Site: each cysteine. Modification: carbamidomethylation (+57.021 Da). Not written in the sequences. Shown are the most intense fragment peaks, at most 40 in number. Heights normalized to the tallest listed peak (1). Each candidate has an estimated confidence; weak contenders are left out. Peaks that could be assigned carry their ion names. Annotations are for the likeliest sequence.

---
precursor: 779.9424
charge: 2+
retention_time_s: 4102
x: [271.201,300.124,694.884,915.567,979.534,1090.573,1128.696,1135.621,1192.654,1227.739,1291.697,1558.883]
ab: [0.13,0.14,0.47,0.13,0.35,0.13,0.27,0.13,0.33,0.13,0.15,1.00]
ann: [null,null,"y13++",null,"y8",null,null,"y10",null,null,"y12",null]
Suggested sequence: LGPVGGVFNLAM[Oxidation]VLR - good, 90%
Molecular formula: C71H119N19O18S | Explained intensity: 33% | Bonds covered: 4 of 14 | Species: Mus musculus | Residues the ladder does not order: L1-G2, V4-G5, G6-V7, F8-R15

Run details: Source organism: Mus musculus. Recorded for this sample: material: liver. Proteins were proteolysed with trypsin. Instrument: TripleTOF 5600.